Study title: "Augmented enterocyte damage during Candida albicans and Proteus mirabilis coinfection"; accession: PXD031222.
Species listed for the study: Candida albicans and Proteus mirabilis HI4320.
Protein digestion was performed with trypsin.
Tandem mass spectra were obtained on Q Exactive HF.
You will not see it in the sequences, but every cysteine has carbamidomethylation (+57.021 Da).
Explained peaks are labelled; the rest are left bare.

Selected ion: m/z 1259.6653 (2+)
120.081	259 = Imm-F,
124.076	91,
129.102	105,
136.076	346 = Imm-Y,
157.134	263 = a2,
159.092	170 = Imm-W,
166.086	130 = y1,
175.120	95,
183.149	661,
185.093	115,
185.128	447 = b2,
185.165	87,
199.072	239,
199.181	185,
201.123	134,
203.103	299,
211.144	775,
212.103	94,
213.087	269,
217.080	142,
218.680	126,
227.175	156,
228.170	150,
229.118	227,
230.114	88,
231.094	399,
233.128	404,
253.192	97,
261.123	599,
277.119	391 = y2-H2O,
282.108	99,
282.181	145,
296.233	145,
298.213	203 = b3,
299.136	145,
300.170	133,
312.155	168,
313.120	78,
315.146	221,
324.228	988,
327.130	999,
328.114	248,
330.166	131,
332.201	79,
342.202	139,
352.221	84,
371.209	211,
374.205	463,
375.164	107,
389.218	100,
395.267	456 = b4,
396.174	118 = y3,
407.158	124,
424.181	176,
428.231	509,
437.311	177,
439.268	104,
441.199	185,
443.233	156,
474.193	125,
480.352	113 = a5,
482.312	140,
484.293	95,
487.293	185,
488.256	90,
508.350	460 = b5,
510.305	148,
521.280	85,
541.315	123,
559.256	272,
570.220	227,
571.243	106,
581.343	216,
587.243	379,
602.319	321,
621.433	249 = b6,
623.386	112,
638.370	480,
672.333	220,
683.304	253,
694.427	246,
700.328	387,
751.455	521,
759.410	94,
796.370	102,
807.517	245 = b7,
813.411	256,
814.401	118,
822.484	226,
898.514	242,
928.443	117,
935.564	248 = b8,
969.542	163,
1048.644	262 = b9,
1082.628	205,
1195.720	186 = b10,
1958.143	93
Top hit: AILPILWQLFPDNPYLLDTEF
Estimated confidence: 0.99
Theoretical neutral mass: 2517.3195 Da
Explained intensity: 20%
Bonds covered: 11 of 20
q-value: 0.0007
From protein: Bifunctional glutathionylspermidine synthetase/amidase [includes: glutathionylspermidine synthase and glutathionylspermidine amidase (gsp, B4EUC1)
Residues: 499-519
Protein's organism: Proteus mirabilis
Order not shown by the fragments: A1-I2, P11-D18, T19-E20